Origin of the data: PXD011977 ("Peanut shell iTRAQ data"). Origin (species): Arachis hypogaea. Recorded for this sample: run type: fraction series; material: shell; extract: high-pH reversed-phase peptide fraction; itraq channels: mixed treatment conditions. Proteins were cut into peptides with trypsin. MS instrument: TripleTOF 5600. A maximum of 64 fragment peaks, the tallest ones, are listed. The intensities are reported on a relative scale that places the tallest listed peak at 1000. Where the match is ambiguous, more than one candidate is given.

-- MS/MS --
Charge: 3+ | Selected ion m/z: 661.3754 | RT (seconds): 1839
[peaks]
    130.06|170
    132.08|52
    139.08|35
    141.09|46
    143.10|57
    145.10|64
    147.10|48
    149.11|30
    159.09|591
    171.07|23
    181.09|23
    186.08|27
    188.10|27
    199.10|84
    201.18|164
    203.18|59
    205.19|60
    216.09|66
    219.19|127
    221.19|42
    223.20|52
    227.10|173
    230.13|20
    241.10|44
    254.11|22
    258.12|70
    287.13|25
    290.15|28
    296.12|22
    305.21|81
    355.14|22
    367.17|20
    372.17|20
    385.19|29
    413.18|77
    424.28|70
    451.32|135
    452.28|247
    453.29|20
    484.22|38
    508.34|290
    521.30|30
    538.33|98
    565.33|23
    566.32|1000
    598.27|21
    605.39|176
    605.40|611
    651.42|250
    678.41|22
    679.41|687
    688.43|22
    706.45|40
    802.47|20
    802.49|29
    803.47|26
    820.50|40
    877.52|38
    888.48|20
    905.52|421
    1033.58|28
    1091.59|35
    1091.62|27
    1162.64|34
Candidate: [iTRAQ8plex]-FNIPEWANTPGK[iTRAQ8plex] (very strong, 99%)
Modified residues: an iTRAQ 8-plex tag on the N-terminus and an iTRAQ 8-plex tag on K12
Molecular formula: C78[13C]14H140N22[15N]2O24
Bonds covered: 10 of 11
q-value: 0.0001
From protein: Uncharacterized protein (Ahy_B05g074259, A0A444YYC7)
Location: 91-102
Observed mass: 1981.104 Da
Stretches of unproven order: P4-E5
Peaks accounted for: [(451.32, "y1 +K[iTRAQ8plex]"), (508.34, "y2 +G"), (605.40, "y3 +P"), (706.45, "y4 +T"), (820.50, "y5 +N"), (452.28, "b1 +[iTRAQ8plex]-F"), (566.32, "b2 +N"), (679.41, "b3 +I"), (905.52, "b5 +PE"), (1091.59, "b6 +W"), (688.43, "y4-H2O"), (802.47, "y5-H2O"), (803.47, "y5-NH3"), (888.48, "b5-NH3"), (424.28, "a1"), (538.33, "a2"), (651.42, "a3"), (877.52, "a5"), (258.12, "int WA"), (372.17, "int WAN"), (413.18, "int PEW"), (484.22, "int PEWA")]